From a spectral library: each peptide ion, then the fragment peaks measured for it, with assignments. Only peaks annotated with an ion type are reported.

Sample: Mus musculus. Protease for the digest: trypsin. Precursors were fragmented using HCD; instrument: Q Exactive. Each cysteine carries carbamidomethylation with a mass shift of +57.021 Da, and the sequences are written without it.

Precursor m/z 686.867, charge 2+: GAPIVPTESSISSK
(101.0709,44) = a2, (129.1019,140) = y1-H2O, (130.0858,62) = y1-NH3, (147.1125,113) = y1, (226.1178,257) = b3
(310.2114,169) = internal PIV, (311.2073,127) = a4, (321.1759,57) = y3, (339.2017,208) = b4, (410.2755,138) = a5
(434.2619,48) = y4, (438.2703,76) = b5, (521.2888,51) = y5, (608.3245,66) = y6, (737.3661,52) = y7
(935.4666,1000) = y9, (1034.5315,124) = y10
Match confidence: 99%

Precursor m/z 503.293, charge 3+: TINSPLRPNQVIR
(112.0866,17) = immonium R-NH3, (158.0916,20) = y1-NH3, (174.0865,41) = internal NS-CO, (175.1182,161) = y1, (183.1484,23) = internal PL-CO
(187.1435,969) = a2, (202.0813,38) = internal NS, (211.1432,15) = internal PL, (215.1381,104) = b2, (271.1751,24) = y2-NH3
(329.1814,16) = b3, (498.3063,23) = y8++, (538.3203,73) = y9-NH3++, (546.8337,209) = y9++, (581.8370,18) = y10-NH3++
(590.3496,218) = y10++, (638.3660,64) = y11-H2O++, (638.8591,173) = y11-NH3++, (647.3707,1000) = y11++, (703.9126,34) = y12++
(709.3976,21) = y6-NH3, (726.4229,154) = y6, (865.4973,34) = y7-NH3, (978.5792,26) = y8-NH3, (1075.6335,40) = y9-NH3
Match confidence: 99%

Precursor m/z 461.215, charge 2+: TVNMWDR
(72.0811,363) = immonium V, (74.0604,134) = a1, (87.0556,51) = immonium N, (112.0870,32) = immonium R-NH3, (159.0910,68) = immonium W
(173.1278,1000) = a2, (175.1183,293) = y1, (201.1227,183) = b2, (315.1661,35) = b3, (459.1966,44) = y3-NH3
(476.2225,102) = y3, (607.2649,94) = y4, (704.2800,80) = y5-NH3, (721.3063,372) = y5
Match confidence: 95%

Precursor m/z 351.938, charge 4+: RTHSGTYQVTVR
(101.0709,184) = immonium Q, (110.0710,79) = immonium H, (136.0752,1000) = immonium Y, (158.0918,94) = y1-NH3, (173.1280,317) = internal VT-CO
(175.1184,541) = y1, (183.1123,138) = internal VT-H2O, (201.1228,109) = internal VT, (257.1600,79) = y2-NH3, (261.1318,96) = b5-H2O++
(270.1368,95) = b5++, (274.1862,247) = y2, (311.6556,266) = b6-H2O++, (320.6611,146) = b6++, (375.2341,822) = y3
(395.2143,90) = b3, (474.3029,217) = y4, (539.2693,86) = b5, (585.3327,84) = y5-NH3, (622.3049,201) = b6-H2O
(640.3148,242) = b6, (803.3807,96) = b7
Match confidence: 99%

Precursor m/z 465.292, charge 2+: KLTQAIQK
(74.0603,45) = immonium T, (84.0445,109) = immonium Q-NH3, (84.0809,1000) = immonium K-NH3, (86.0965,235) = immonium L/I, (101.0707,131) = immonium Q
(101.1072,81) = a1, (129.1016,883) = y1-H2O, (130.0856,129) = y1-NH3, (147.1120,200) = y1, (224.1748,34) = b2-H2O
(225.1586,35) = b2-NH3, (242.1851,57) = b2, (257.1595,122) = y2-H2O, (258.1438,166) = y2-NH3, (275.1701,108) = y2
(301.1492,143) = internal TQA, (313.1857,34) = internal QAI, (388.2542,54) = y3, (414.2332,134) = internal LTQA, (456.7800,41) = prec-NH3++
(459.2910,76) = y4, (525.3024,54) = b5-NH3, (542.3275,63) = b5, (570.3221,27) = y5-NH3, (587.3482,34) = y5
(655.4134,59) = b6, (688.3959,232) = y6, (801.4791,130) = y7
Match confidence: 99%